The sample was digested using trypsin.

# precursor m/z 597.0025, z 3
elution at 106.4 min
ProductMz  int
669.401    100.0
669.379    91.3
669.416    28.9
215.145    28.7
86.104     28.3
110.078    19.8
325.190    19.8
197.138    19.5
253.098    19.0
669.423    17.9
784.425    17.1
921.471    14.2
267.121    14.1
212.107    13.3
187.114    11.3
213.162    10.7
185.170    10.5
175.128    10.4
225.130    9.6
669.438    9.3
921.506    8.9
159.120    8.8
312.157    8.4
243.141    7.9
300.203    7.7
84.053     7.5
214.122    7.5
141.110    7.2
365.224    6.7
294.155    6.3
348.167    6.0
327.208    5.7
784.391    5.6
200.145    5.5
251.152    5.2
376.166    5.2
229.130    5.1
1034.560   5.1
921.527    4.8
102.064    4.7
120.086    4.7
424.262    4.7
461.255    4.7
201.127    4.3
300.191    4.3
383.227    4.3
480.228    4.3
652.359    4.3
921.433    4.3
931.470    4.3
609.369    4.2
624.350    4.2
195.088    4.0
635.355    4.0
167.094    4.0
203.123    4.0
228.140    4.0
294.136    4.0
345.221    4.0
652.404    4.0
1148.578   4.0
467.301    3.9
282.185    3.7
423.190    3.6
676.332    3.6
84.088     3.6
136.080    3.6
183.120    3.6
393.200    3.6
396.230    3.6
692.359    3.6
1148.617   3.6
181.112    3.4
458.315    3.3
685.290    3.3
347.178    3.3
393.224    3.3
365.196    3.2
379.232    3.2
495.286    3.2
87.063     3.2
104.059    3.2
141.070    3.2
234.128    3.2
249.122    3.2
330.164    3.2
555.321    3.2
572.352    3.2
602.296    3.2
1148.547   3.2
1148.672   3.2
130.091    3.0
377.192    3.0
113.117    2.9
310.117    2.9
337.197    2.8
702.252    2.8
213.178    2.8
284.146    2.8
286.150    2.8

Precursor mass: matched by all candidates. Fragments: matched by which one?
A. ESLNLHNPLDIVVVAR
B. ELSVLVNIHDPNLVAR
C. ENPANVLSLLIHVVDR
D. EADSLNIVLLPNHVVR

ELSVLVNIHDPNLVAR, candidate B. For the b and y ions, the match counts are 2 for A, 12 for B, 0 for C and 1 for D.

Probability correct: 0.99
Fragment matches: a(2) at 215.145, b(2)-18 at 225.130, y(2)-17 at 229.130, b(2) at 243.141, internal-LSV-18 at 282.185, internal-LSV at 300.191, b(3)-18 at 312.157, internal-PNL at 325.190, internal-LVN at 327.208, b(3) at 330.164, y(3) at 345.221, internal-NIH at 365.196, internal-PNLV at 424.262, y(4) at 458.315, y(8)^2 at 461.255, internal-NIHD at 480.228, internal-PNLVA at 495.286, y(5)-17 at 555.321, y(5) at 572.352, y(11)^2 at 624.350, y(6)-17 at 652.359, y(6) at 669.401, y(7) at 784.425, y(8) at 921.506, y(9) at 1034.560, y(10) at 1148.617